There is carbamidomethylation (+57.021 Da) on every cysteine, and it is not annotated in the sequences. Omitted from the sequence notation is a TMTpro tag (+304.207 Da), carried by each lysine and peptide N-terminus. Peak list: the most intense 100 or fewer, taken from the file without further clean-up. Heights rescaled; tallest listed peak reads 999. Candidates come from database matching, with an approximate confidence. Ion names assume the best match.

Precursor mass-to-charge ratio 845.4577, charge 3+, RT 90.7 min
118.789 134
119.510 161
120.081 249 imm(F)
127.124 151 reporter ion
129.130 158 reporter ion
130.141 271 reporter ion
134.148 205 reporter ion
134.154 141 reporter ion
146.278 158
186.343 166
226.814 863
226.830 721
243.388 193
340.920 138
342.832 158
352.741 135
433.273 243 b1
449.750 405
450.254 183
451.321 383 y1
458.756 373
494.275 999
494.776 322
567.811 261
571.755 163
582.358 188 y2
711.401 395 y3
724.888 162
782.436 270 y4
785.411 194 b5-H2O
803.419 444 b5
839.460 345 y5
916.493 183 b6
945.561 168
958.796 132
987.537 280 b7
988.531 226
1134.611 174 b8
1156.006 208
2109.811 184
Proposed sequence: QPDGTIAFVVDFTGAEMK (0.90)
PTMs: only the fixed ones
Formula: C102[13C]14H182N22[15N]4O34S
Calculated mass: 2533.3384 Da
Precursor mass error: +5.1 ppm
Matched intensity: 39%
Backbone bonds with an ion: 10 of 17
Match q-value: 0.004
Measured neutral mass: 2533.351 Da
Residues the ladder does not order: P2-T5, V9-T13

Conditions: Enzymatic digestion was performed using trypsin. The instrument in this experiment was Orbitrap Fusion Lumos.